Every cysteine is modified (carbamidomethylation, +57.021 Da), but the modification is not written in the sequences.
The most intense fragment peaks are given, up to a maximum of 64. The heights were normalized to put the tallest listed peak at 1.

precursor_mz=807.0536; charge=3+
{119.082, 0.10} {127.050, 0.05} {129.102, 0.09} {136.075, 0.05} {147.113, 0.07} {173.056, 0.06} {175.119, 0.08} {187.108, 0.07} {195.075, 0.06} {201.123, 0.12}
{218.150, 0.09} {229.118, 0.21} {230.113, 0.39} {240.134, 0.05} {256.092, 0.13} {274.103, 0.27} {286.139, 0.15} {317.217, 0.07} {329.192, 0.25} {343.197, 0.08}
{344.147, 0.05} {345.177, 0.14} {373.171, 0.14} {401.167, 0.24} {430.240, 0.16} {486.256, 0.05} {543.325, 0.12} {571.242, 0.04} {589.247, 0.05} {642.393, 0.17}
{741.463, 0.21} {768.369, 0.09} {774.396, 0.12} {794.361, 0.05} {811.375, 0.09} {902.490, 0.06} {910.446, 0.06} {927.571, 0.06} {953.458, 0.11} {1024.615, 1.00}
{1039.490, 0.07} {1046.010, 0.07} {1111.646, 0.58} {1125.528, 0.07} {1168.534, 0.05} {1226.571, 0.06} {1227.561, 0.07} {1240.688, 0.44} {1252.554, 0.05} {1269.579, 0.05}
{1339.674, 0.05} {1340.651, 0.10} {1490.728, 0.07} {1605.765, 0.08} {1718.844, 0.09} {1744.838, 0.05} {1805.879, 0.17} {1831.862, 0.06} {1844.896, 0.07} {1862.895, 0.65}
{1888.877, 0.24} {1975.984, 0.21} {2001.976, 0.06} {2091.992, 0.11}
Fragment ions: none made
Best candidate: no reliable match

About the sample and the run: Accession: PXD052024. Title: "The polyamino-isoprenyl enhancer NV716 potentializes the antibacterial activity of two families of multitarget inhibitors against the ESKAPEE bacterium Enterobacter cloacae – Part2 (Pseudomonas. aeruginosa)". Sample origin: Pseudomonas aeruginosa BWHPSA046. Recorded for this sample: strain: PAO1; material: total cell lysate; extract: streptavidin enrichment of desthiobiotin-clicked proteins. Protease: trypsin. Tandem mass spectra were obtained on Q Exactive Plus. Processing: isotope clusters collapsed and converted to charge 1; other peaks left as measured.